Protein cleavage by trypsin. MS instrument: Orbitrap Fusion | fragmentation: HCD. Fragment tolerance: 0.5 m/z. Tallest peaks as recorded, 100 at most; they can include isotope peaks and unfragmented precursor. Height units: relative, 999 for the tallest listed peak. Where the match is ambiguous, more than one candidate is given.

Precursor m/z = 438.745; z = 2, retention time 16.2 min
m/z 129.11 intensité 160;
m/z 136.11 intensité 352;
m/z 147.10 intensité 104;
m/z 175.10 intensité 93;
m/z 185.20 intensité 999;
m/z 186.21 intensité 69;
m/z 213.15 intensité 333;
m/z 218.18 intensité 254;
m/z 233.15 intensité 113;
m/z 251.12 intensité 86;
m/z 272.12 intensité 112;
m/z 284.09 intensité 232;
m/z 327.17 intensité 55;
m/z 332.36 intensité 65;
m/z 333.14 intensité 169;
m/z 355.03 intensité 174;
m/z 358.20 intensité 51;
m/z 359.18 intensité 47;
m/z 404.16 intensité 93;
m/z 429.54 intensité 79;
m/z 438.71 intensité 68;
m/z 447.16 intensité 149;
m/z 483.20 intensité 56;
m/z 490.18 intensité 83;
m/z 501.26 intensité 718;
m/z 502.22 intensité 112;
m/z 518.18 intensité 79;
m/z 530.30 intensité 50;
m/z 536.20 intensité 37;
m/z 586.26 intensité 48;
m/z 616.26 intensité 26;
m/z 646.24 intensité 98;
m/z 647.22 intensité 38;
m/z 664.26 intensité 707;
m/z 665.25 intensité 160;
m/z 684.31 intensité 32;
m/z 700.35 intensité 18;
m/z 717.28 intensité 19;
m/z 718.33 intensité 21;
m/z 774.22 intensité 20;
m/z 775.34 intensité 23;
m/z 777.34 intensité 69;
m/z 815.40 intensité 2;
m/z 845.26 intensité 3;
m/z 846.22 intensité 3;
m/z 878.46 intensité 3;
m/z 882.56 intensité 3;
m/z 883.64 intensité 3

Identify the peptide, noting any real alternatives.
VIYPADAK (secure, 99%)

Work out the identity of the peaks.
y1 at 147.10 | y2 at 218.18 | y3 at 333.14 | y4 at 404.16 | y5 at 501.26 | y5++ at 251.12 | y6 at 664.26 | y7 at 777.34 | b2 at 213.15 | y1-H2O at 129.11 | y5-H2O at 483.20 | y6-H2O at 646.24 | b3-H2O at 358.20 | a2 at 185.20 | immonium Y at 136.11 | y5 isotope at 502.22 | y6 isotope at 665.25

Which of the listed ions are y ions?
y1, y2, y3, y4, y5, y6 and y7.

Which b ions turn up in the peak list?
b2.

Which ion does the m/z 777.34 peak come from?
Assignment for m/z 777.34: y7, i.e. the last 7 residues (IYPADAK), charge 1+.

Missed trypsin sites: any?
It has none.